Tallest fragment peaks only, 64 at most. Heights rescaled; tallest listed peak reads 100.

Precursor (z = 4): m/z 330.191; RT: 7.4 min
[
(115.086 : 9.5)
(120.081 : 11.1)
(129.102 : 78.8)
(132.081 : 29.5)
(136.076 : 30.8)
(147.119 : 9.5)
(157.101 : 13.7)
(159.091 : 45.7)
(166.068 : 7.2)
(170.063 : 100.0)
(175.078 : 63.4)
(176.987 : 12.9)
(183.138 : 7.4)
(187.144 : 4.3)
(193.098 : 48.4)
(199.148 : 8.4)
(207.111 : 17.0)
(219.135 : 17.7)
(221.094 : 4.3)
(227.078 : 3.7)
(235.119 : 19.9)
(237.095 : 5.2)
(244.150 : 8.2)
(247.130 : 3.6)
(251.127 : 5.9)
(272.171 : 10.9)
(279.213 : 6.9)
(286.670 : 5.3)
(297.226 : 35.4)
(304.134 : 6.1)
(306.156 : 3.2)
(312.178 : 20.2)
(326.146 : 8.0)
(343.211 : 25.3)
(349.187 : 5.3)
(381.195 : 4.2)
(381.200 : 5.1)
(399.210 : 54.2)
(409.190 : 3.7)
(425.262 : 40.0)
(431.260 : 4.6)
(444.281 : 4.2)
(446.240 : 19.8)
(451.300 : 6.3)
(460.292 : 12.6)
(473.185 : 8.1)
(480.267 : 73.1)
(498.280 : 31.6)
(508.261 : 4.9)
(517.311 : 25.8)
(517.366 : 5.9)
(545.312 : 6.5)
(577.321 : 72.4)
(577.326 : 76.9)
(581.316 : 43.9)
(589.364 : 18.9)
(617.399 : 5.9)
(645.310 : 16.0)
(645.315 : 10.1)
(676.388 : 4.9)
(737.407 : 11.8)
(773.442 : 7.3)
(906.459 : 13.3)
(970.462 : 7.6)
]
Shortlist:
1. GYKPVPVPHAPR (prob. 99%)
Explained intensity: 26%; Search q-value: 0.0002; Order not shown by the fragments: G1-Y2, P11-R12
Peaks accounted for: 480.267 (y4), 577.321 (y5), 193.098 (a2), 136.076 (immonium Y), 517.311 (a5), 343.211 (y3), 446.240 (b4), 272.171 (y2), 773.442 (y7), 545.312 (b5), 349.187 (b3), 676.388 (y6), 221.094 (b2), 306.156 (internal PHA)

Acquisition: The enzyme used for digestion was trypsin.